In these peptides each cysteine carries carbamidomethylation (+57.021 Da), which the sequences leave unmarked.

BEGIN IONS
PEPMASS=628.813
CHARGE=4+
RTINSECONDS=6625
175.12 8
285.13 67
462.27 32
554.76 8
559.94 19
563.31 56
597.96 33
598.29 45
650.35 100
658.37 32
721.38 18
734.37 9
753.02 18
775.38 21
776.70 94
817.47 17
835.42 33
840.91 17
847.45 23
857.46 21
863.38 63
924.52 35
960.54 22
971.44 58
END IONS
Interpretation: AMDRIFILHADHEQNASTSTVR 0.90
Modifications: none | Theoretical neutral mass: 2511.2289 Da | Intensity explained: 49% | Backbone bonds with an ion: 10 of 21 | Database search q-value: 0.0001 | Source protein: Citrate synthase (gltA, Q88FA4) | Residues: 219-240 | Protein's organism: Pseudomonas putida | Residues the ladder does not order: A1-F6, H9-E13, S19-V21
Annotation:
| m/z | ion |
|---|---|
| 650.35 | y(6) |
| 563.31 | y(5) |
| 598.29 | b(15)+++ isotope |
| 835.42 | y(8) |
| 597.96 | b(15)+++ |
| 462.27 | y(4) |
| 847.45 | b(7) |
| 960.54 | b(8) |
| 775.38 | b(13)++ |
| 559.94 | b(14)+++ |
| 721.38 | y(7) |
| 734.37 | b(6) |
| 175.12 | y(1) |

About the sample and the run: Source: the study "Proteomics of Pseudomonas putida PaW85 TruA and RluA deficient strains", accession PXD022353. The sample was obtained from Pseudomonas putida KT2440. Conditions of this sample: strain: PaW85 (KT2440 isogenic); material: whole cells; genotype: truA deletion; medium: M9 glucose + casamino acids; time: mid-log phase. The proteins underwent trypsin digestion. The data come from LTQ Orbitrap XL.